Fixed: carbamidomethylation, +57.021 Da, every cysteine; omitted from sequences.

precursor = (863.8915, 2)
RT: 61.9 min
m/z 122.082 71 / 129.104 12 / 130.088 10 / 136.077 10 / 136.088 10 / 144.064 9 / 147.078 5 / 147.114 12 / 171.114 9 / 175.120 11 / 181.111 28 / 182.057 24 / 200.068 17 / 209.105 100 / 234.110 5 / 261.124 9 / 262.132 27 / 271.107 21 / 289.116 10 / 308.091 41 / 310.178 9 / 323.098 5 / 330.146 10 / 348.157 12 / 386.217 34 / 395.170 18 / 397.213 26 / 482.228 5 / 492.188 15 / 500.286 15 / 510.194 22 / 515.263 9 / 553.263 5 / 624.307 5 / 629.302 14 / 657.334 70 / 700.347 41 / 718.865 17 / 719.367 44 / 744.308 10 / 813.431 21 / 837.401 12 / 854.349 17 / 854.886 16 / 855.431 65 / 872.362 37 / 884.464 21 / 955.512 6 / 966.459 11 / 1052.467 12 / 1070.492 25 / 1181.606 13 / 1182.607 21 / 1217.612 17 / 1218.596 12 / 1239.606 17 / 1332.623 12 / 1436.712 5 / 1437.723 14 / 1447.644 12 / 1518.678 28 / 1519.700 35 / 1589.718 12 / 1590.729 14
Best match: HAADDFSQPTPYSYK
Probability correct: 0.99
Not ruled out: none close
Molecular formula: C78H107N19O26 | Explained intensity: 51% | Backbone bonds with an ion: 11 of 14 | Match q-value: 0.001 | Source protein: Cuticle protein, putative (IscW_ISCW017293, B7PA51) | Protein's organism: Ixodes scapularis | Observed mass: 1725.768 Da | Cleavage: one end was not made by the enzyme | Order not shown by the fragments: F6-S7, P9-T10, P11-Y12
Peak annotations:
- y1-H2O, 129.104
- y1-NH3, 130.088
- Y immonium, 136.077
- y1, 147.114
- a2, 181.111
- b2, 209.105
- internal PY, 261.124
- b3-H2O, 262.132
- y2, 310.178
- internal PYS-H2O, 330.146
- internal PYS, 348.157
- b4, 395.170
- y3, 397.213
- b5-H2O, 492.188
- b5, 510.194
- y5, 657.334
- b7, 744.308
- b8-H2O, 854.349
- parent-H2O^2, 854.886
- y7, 855.431
- b8, 872.362
- y8-NH3, 966.459
- b10-H2O, 1052.467
- y10, 1217.612
- y11, 1332.623
- y12, 1447.644
- y13, 1518.678
- y14, 1589.718
- y14 M+1, 1590.729

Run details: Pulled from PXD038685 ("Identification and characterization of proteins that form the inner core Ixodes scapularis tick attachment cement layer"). Organisms in this study: Ixodes scapularis and Oryctolagus cuniculus. Experimental condition: extract: urea protein extract, trypsin digest. Proteins were cut into peptides with trypsin. Instrument = Q Exactive HF.